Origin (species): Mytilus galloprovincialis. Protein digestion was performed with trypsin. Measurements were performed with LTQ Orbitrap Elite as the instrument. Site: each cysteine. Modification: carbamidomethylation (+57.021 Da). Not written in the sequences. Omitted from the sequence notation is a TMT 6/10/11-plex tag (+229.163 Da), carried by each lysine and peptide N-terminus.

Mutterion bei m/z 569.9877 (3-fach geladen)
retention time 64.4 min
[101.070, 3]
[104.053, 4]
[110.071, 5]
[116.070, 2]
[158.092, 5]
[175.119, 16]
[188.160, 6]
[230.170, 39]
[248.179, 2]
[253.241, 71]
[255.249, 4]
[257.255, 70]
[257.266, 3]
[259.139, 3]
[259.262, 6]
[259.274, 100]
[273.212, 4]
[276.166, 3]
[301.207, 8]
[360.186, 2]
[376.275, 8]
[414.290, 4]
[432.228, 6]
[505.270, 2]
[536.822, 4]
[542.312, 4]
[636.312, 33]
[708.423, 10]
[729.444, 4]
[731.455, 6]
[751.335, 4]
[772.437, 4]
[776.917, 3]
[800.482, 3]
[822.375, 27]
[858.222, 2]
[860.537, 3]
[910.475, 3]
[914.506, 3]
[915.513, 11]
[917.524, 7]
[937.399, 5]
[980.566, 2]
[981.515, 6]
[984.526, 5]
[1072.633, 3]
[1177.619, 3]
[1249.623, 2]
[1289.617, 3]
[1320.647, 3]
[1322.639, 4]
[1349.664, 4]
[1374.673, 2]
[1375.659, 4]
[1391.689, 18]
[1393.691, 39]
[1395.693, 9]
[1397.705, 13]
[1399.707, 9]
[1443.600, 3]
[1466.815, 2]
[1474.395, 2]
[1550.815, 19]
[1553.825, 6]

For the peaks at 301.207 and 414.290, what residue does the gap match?
gap=113.083; residue=leucine or isoleucine (L/I); residue mass=113.084

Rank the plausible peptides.
AIKDADMQTTR
Confidence: 99%
Also possible: none

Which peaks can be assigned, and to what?
- immonium Q, 101.07
- immonium M, 104.05
- y1-NH3, 158.09
- y1, 175.12
- whole tag, 230.17
- y2-NH3, 259.14
- a1, 273.21
- y2, 276.17
- b1, 301.21
- y3-NH3, 360.19
- b2, 414.29
- y4, 505.27
- b6²⁺, 536.82
- y5, 636.31
- y6, 751.34
- y7, 822.38
- y8, 937.40
- b6, 1072.63

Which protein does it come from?
Cilia- and flagella-associated protein 58 central coiled coil domain-containing protein (MGAL_10B051439, A0A8B6DNA9), residues 271 to 281.

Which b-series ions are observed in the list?
b1, b2 and b6.

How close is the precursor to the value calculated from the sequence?
The m/z calculates to 569.9870, so the error is +1.3 ppm.

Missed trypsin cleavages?
Missed cleavage count: 1; located after K3.